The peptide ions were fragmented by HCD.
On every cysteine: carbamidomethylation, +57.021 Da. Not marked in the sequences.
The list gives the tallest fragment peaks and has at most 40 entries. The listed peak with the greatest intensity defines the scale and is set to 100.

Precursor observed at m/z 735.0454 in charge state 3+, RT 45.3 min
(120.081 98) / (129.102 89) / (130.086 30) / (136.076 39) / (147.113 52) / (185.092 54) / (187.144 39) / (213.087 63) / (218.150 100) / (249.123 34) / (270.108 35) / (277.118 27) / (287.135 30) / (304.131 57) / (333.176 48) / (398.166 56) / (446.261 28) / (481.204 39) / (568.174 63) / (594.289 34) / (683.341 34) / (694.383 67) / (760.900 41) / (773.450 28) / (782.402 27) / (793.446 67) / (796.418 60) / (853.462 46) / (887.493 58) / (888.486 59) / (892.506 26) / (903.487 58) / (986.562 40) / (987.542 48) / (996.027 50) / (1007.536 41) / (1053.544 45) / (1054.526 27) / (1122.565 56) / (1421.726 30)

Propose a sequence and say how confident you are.
1. PDGQTIAVGNKDDVVTFIDAK, secure

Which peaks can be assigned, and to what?
218.150 (y(2)) | 120.081 (immonium F) | 129.102 (y(1)-H2O) | 694.383 (y(6)) | 793.446 (y(7)) | 213.087 (b(2)) | 796.418 (y(15)²⁺) | 903.487 (y(17)²⁺) | 1122.565 (y(10)) | 398.166 (b(4)) | 185.092 (a(2)) | 147.113 (y(1)) | 996.027 (y(19)²⁺) | 333.176 (y(3)) | 1053.544 (y(20)²⁺) | 760.900 (y(14)²⁺) | 1007.536 (y(9)) | 481.204 (b(5)-H2O) | 270.108 (b(3)) | 594.289 (b(6)-H2O) | 683.341 (b(7)) | 249.123 (internal TF) | 130.086 (y(1)-NH3) | 287.135 (internal GQT) | 1421.726 (y(13)) | 446.261 (y(4)) | 782.402 (b(8)) | 892.506 (y(8))

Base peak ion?
m/z 218.150, ion y(2), the last 2 residues (AK), charge 1+.

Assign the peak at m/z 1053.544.
The signal at m/z 1053.544 corresponds to y(20)²⁺, namely the last 20 residues (DGQTIAVGNKDDVVTFIDAK), charge 2+.